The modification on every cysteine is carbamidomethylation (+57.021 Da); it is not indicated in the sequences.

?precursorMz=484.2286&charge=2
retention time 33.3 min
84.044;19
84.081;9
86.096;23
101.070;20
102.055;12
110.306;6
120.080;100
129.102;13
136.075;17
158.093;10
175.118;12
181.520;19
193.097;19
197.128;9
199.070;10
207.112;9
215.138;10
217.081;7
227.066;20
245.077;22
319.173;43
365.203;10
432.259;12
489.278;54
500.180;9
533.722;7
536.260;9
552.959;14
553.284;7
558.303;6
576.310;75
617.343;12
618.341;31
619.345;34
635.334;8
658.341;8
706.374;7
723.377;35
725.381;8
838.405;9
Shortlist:
* EDFSGLSGR (0.99)
Chemical formula: C40H62N12O16
Error: +2.0 ppm
Matched intensity: 60%
Bond coverage: 7 of 8
From protein: Arginine decarboxylase (TGME49_280700, A0A125YK43)
Peak labels: y1 = 175.118, y3 = 319.173, y4 = 432.259, y5 = 489.278, y6 = 576.310, y7 = 723.377, y8 = 838.405, b2 = 245.077, y1-NH3 = 158.093, y6-H2O = 558.303, b2-H2O = 227.066, a1 = 102.055, a2 = 217.081, imm(E-H2O) = 84.044, imm(L/I) = 86.096, imm(F) = 120.080

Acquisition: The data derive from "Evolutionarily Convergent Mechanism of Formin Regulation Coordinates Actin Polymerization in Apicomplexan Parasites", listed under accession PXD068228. Sample from Toxoplasma gondii ME49. Sample conditions: strain: ME49; extract: in-gel tryptic digest. The peptides come from proteins digested with trypsin. Measured on Orbitrap Eclipse.